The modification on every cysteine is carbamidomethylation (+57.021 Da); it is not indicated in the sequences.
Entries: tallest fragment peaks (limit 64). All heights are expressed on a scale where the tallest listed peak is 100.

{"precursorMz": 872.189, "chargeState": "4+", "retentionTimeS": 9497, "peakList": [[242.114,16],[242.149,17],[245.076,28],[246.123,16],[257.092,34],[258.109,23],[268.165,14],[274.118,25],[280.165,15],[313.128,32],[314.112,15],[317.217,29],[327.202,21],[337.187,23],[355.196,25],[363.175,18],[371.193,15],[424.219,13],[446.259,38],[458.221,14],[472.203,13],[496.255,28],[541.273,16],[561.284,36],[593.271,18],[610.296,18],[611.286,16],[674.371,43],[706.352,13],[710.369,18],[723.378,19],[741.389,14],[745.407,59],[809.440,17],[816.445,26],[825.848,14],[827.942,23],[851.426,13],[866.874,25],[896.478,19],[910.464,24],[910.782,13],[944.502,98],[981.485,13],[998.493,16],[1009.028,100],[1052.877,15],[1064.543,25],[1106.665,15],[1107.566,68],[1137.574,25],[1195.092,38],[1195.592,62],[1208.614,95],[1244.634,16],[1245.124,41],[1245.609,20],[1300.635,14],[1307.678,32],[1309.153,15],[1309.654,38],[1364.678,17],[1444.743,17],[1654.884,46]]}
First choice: WSGPLSLQEVDEQPQHPLHVTYAGAALDELGK (prob. 0.99)
Chemical formula: C156H237N41O50
Bonds covered: 21 of 31
Observed mass: 3484.727 Da
Stretches of unproven order: W1-S2, G3-L5, S6-L7, E12-Q13, P14-Q15, P17-L18, A23-G24, L30-K32
Fragment assignments:
y3+	317.217
y4+	446.259
y5+	561.284
y6+	674.371
y7+	745.407
y8+	816.445
y10+	944.502
y11+	1107.566
y12+	1208.614
y13+	1307.678
y14+	1444.743
y16+	1654.884
y16++	827.942
y17++	896.478
y19++	1009.028
y21++	1137.574
y22++	1195.092
y23++	1244.634
y24++	1309.153
b2+	274.118
b5+	541.273
b7+	741.389
b9+	998.493
y20-NH3++	1064.543
y24-NH3++	1300.635
b3-H2O+	313.128
b6-H2O+	610.296
b7-H2O+	723.378
a2+	246.123
int(SGP)	242.114
int(LQ)	242.149
int(DE)	245.076
int(QE)	258.109
int(GPL)	268.165
int(SGPL)	355.196
int(PQH)	363.175
int(LQE)	371.193
int(SLQE)	458.221
int(QEVD)	472.203
int(PQHPLH)	710.369
y22++ isotope	1195.592
y24++ isotope	1309.654

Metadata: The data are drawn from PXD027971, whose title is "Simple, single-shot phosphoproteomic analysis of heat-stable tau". Organisms in this study: Macaca mulatta and Rattus norvegicus. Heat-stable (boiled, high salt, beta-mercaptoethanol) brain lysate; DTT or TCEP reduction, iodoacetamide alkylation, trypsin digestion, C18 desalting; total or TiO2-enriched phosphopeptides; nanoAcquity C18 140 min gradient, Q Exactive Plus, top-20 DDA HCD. Experimental condition: material: dorsolateral prefrontal cortex; time: 25.3 years of age; age group: aged; extract: heat-stable fraction, total lysate (unenriched). Enzyme: trypsin.